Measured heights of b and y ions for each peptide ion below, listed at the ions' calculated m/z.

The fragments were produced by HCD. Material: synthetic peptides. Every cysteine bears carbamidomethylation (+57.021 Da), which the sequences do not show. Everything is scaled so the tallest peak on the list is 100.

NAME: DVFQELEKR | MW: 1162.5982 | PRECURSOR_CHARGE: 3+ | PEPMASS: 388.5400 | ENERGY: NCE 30
175.1190[23] y1
215.1026[17] b2
273.1739[4] y4++
303.2139[38] y2
337.6952[4] y5++
401.7245[17] y6++
432.2565[16] y3
475.2587[59] y7++
545.3406[34] y4
674.3832[100] y5
802.4418[20] y6
$$$$

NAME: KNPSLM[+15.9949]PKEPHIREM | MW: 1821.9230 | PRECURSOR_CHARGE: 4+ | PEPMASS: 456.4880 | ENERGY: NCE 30
150.0583[5] y1
243.1452[9] b2
343.1761[17] y5++
344.1783[4] b6++
379.5342[8] y9+++
380.2024[1] b10+++
391.7025[100] y6++
392.7047[11] b7++
425.8887[3] b11+++
427.2299[10] b4
428.5460[3] y10+++
435.2020[8] y3
466.2407[1] y11+++
495.2514[4] y12+++
520.2713[7] y8++
521.2735[23] b9++
527.6023[85] y13+++
540.3140[29] b5
548.2861[33] y4
565.6166[12] y14+++
568.7977[58] y9++
569.7999[13] b10++
642.3154[13] y10++
685.3450[8] y5
687.3494[7] b6
698.8574[6] y11++
742.3734[13] y12++
782.3978[21] y6
784.4022[3] b7
911.4404[6] y7
1136.5881[2] y9
$$$$

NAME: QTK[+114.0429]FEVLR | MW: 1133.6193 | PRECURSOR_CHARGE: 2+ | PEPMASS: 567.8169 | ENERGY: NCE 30
175.1190[34] y1
230.1135[6] b2
288.2030[31] y2
387.2714[33] y3
453.2638[19] y6++
472.2514[6] b3
503.7876[13] y7++
516.3140[60] y4
663.3824[100] y5
905.5203[31] y6
1006.5680[10] y7
$$$$

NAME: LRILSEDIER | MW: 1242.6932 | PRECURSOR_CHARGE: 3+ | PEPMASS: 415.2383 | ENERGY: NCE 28
175.1190[40] y1
209.1264[7] y3++
266.6399[4] y4++
270.1924[20] b2
292.2000[6] b5++
304.1616[63] y2
383.2765[37] b3
417.2456[64] y3
496.3606[61] b4
532.2725[100] y4
583.3926[43] b5
661.3151[24] y5
712.4352[17] b6
748.3472[30] y6
827.4622[34] b7
$$$$

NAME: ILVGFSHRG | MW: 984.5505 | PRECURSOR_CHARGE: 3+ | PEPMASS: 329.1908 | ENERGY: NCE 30
185.1033[2] y3++
227.1754[5] b2
228.6193[8] y4++
232.1404[7] y2
302.1535[9] y5++
330.6642[15] y6++
369.1993[14] y3
380.1985[5] y7++
456.2314[46] y4
603.2997[16] y5
660.3212[100] y6
759.3896[9] y7
$$$$

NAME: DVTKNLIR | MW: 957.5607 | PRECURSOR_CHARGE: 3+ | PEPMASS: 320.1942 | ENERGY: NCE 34
175.1190[47] y1
201.1472[2] y3++
215.1026[5] b2
288.2030[36] y2
322.2161[12] y5++
372.7400[9] y6++
401.2871[27] y3
515.3300[100] y4
558.2882[1] b5
643.4250[8] y5
744.4727[2] y6
$$$$

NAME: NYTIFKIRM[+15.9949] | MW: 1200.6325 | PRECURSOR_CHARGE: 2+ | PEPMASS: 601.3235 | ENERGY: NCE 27
166.0532[6] y1
278.1135[61] b2
322.1544[14] y2
355.7045[8] y5++
379.1612[33] b3
412.2466[8] y6++
435.2384[23] y3
462.7704[68] y7++
492.2453[7] b4
518.8005[16] b8++
544.3021[25] y8++
563.3334[31] y4
639.3137[4] b5
710.4018[100] y5
823.4858[62] y6
880.4927[6] b7
924.5335[92] y7
1036.5939[3] b8
1087.5969[2] y8
$$$$